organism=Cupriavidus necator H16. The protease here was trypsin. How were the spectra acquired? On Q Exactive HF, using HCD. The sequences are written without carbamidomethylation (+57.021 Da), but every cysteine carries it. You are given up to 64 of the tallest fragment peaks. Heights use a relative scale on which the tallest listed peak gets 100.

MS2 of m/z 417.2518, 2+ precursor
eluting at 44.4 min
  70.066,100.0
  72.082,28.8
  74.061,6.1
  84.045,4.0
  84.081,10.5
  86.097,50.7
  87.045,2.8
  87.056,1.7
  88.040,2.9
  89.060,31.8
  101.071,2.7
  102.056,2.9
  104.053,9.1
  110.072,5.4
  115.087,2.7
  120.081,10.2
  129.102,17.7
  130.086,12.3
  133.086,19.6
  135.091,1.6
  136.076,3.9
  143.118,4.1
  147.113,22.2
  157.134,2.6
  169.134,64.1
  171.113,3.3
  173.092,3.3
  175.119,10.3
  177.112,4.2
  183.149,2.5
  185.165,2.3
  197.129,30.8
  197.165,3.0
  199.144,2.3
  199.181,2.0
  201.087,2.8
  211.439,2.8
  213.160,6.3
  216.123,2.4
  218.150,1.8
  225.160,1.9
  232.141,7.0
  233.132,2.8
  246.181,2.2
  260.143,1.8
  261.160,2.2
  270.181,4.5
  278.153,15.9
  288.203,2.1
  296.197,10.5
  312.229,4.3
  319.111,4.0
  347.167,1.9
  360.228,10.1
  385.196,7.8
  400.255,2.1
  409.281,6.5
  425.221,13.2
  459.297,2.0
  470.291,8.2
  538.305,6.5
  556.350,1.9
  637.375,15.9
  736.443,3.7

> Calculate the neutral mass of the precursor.
832.489 Da, which is the difference m/z − 1.00728 multiplied by 2.

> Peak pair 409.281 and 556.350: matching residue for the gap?
Peak-to-peak difference 147.069; matches phenylalanine (F), residue mass 147.068.

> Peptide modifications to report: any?
Negative.

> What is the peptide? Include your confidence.
PVVLFMK, probability 99%

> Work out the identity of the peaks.
y1 (147.113), y2 (278.153), y3 (425.221), y4 (538.305), y5 (637.375), y6 (736.443), b2 (197.129), b3 (296.197), b4 (409.281), b5 (556.350), y1-H2O (129.102), y1-NH3 (130.086), y2-H2O (260.143), a2 (169.134), internal-VL-CO (185.165), internal-VV (199.144), internal-VL (213.160), internal-LF (261.160), internal-VVL (312.229), internal-VLF (360.228), internal-VVLF (459.297), immonium P (70.066), immonium V (72.082), immonium K-NH3 (84.081), immonium L/I (86.097), immonium M (104.053), immonium F (120.081)